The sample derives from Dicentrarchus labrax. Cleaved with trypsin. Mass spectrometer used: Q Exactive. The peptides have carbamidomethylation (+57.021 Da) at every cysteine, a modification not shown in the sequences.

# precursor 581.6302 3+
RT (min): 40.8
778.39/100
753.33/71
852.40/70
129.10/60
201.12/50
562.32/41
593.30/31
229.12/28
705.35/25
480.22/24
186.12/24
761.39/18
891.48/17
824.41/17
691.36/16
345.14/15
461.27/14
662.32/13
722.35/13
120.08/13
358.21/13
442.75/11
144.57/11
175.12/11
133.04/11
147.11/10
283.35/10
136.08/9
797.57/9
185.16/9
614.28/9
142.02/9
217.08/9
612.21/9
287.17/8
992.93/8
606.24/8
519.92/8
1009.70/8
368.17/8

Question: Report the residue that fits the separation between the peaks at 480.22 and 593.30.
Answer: The gap equals 113.08 and corresponds to leucine or isoleucine (L/I), which has a residue mass of 113.08.

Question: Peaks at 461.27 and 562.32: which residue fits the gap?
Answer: Spacing 101.05 -> threonine (T), residue mass 101.05.

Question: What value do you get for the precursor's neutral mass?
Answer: The m/z less the proton mass (1.00728), all multiplied by 3, is 1741.869 Da.

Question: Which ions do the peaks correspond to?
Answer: y1+ 147.11; y4+ 461.27; y5+ 562.32; y6+ 691.36; y7+ 778.39; y8+ 891.48; b2+ 229.12; b4+ 480.22; b5+ 593.30; b6+ 753.33; b7+ 852.40; y1-H2O+ 129.10; b6-H2O++ 368.17; a2+ 201.12; a7+ 824.41; int. GK 186.12; int. SE 217.08; int. TGK 287.17; immonium C(cam) 133.04

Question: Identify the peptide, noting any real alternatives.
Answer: DLNHICVISETGKEK (0.99)

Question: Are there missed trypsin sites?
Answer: Yes, 1; the enzyme did not cut after K13.

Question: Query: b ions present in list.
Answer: b2, b4, b5, b6 and b7.

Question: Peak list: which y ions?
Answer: y1, y4, y5, y6, y7 and y8.